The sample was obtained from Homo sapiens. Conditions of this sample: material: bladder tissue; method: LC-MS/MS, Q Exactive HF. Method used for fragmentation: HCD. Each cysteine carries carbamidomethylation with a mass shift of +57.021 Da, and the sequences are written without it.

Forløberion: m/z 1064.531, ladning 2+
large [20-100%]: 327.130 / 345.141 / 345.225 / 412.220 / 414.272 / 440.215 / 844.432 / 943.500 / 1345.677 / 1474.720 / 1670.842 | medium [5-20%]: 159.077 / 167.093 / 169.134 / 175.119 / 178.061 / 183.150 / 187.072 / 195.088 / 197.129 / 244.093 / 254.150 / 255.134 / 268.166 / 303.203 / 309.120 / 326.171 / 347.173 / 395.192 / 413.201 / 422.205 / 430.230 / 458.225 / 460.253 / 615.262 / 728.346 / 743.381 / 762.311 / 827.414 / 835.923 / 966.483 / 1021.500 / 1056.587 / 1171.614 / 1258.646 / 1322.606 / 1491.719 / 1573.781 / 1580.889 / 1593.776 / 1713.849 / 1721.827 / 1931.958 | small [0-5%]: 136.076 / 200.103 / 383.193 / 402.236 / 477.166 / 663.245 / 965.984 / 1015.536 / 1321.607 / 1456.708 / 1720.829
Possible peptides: {"GEGTIPVESSDIVPTWDGIR": 0.99}
PTMs: none
Calculated mass: 2127.0484 Da
Intensity explained: 67%
Bonds covered: 15 of 19
Protein match: Double-stranded RNA-specific adenosine deaminase (ADAR, P55265)
Order not shown by the fragments: G1-E2, P14-W16, G18-I19
Identified fragments: y(1) = 175.119, y(3) = 345.225, y(4) = 460.253, y(7) = 844.432, y(8) = 943.500, y(9) = 1056.587, y(10) = 1171.614, y(11) = 1258.646, y(12) = 1345.677, y(13) = 1474.720, y(14) = 1573.781, y(15) = 1670.842, y(15) 2+ = 835.923, b(2) = 187.072, b(3) = 244.093, b(4) = 345.141, b(5) = 458.225, y(13)-H2O = 1456.708, b(4)-H2O = 327.130, b(5)-H2O = 440.215, a(2) = 159.077, a(5) = 430.230, int PV-CO = 169.134, int PV = 197.129, int PVE = 326.171, int PVES = 413.201, int PVESSD = 615.262